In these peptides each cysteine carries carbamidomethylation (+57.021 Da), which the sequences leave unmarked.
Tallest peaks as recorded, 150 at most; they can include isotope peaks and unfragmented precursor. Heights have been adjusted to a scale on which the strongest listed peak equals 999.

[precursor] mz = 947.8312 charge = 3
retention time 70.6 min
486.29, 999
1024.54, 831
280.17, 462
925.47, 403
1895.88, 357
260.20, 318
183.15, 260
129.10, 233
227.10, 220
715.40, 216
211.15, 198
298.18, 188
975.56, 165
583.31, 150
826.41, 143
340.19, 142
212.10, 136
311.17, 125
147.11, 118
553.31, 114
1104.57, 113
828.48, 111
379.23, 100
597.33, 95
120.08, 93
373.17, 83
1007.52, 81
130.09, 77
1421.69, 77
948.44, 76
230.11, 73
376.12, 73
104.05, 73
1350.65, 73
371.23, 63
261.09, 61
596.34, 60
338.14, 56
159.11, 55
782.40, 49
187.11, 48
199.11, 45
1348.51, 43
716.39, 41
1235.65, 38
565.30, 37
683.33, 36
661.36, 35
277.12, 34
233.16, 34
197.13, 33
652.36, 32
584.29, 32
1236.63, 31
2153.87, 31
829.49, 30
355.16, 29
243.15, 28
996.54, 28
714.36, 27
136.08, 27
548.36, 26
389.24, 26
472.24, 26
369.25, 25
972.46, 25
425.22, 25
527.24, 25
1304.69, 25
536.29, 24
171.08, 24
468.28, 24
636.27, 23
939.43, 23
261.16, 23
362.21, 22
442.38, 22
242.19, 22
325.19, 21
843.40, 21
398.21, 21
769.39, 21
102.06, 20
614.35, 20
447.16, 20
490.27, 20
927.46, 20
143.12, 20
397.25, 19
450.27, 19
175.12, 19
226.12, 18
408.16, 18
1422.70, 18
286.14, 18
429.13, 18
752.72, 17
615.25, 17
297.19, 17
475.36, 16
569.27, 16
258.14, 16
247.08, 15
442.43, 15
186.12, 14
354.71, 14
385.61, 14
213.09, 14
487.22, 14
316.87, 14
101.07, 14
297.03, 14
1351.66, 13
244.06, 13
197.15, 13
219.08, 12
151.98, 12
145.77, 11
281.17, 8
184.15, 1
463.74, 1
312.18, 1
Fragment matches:
- 147.11: y1+ +K
- 260.20: y2+ +L
- 389.24: y3+ +E
- 486.29: y4+ +P
- 614.35: y5+ +Q
- 715.40: y6+ +T
- 828.48: y7+ +L
- 975.56: y8+ +F
- 1235.65: y10+ +ME
- 1350.65: y11+ +D
- 1421.69: y12+ +A
- 243.15: b2+ +KN
- 553.31: b5+ +PNV
- 769.39: b7+ +SE
- 826.41: b8+ +G
- 925.47: b9+ +V
- 1024.54: b10+ +V
- 661.36: b13++ +PLS
- 1007.52: b19++
- 129.10: y1-H2O+
- 130.09: y1-NH3+
- 242.19: y2-H2O+
- 371.23: y3-H2O+
- 468.28: y4-H2O+
- 596.34: y5-H2O+
- 597.33: y5-NH3+
- 226.12: b2-NH3+
- 536.29: b5-NH3+
- 1304.69: b13-NH3+
- 652.36: b13-H2O++
- 996.54: a10+
- 159.11: int VS-CO
- 183.15: int PL-CO
- 187.11: int VS
- 197.13: int VP
- 199.11: int PE-CO
- 211.15: int PL
- 212.10: int NP
- 219.08: int DM-CO
- 227.10: int PE
- 230.11: int TQ
- 233.16: int FL-CO
- 247.08: int DM
- 261.09: int ME
- 261.16: int FL
- 277.12: int EF
- 280.17: int PLS-H2O
- 286.14: int EGV
- 298.18: int PLS
- 311.17: int PNV
- 340.19: int PEL
- 355.16: int QPE
- 362.21: int FLT
- 373.17: int VSEG
- 376.12: int DME
- 397.25: int VPLS
- 398.21: int PNVS
- 408.16: int MEF
- 425.22: int NPNV
- 447.16: int ADME
- 490.27: int FLTQ
- 583.31: int PLSVAD
- 101.07: Q immonium
- 102.06: E immonium
- 104.05: M immonium
- 120.08: F immonium
- 184.15: int PL-CO isotope
- 281.17: int PLS-H2O isotope
- 312.18: int PNV isotope
- 1351.66: y11+ isotope
- 1422.70: y12+ isotope
Peptide call: KNPNVSEGVVPLSVADMEFLTQPELK
Match confidence: confident, 99%
PTMs: none
Formula: C126H205N31O41S
Theoretical neutral mass: 2840.4630 Da
Error: +3.1 ppm
Share of listed intensity explained: 81%
Bonds covered: 18 of 25
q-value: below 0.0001
Neutral mass: 2840.472 Da
Residues whose order the peaks leave open: K1-N2, P3-V5, S6-E7, P11-S13, M17-E18

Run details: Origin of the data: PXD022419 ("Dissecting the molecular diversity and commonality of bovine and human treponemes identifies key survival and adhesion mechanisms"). Peptides were produced with trypsin as the protease. Recorded on Q Exactive.